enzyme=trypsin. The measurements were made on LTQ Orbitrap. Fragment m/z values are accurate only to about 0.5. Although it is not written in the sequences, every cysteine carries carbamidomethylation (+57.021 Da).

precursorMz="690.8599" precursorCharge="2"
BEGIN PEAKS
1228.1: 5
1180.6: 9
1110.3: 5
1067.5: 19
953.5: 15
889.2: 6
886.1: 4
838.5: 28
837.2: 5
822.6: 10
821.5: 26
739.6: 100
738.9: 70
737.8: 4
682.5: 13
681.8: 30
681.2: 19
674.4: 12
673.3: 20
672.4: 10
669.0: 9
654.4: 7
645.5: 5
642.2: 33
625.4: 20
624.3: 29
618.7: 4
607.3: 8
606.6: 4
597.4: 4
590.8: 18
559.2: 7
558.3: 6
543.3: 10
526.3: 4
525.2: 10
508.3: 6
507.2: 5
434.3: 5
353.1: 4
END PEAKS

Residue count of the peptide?
The peptide has 12 residues.

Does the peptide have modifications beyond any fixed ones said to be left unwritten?
Yes. The peptide carries the following: a heavy SILAC label on K12.

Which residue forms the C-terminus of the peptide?
K = lysine.

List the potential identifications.
VTLNDVPCEVTK(+6) (high)

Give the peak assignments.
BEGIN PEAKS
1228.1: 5 ?
1180.6: 9 y10
1110.3: 5 ?
1067.5: 19 y9
953.5: 15 y8
889.2: 6 ?
886.1: 4 ?
838.5: 28 y7
837.2: 5 ?
822.6: 10 y7-NH3 M+1
821.5: 26 y7-NH3
739.6: 100 y6
738.9: 70 ?
737.8: 4 ?
682.5: 13 ?
681.8: 30 p-H2O 2+
681.2: 19 ?
674.4: 12 ?
673.3: 20 ?
672.4: 10 ?
669.0: 9 ?
654.4: 7 ?
645.5: 5 ?
642.2: 33 y5
625.4: 20 ?
624.3: 29 b6-H2O or y5-H2O
618.7: 4 ?
607.3: 8 ?
606.6: 4 ?
597.4: 4 ?
590.8: 18 y10 2+
559.2: 7 ?
558.3: 6 ?
543.3: 10 b5
526.3: 4 ?
525.2: 10 b5-H2O
508.3: 6 ?
507.2: 5 ?
434.3: 5 ?
353.1: 4 y3
END PEAKS

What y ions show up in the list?
y3, y5, y6, y7, y8, y9 and y10.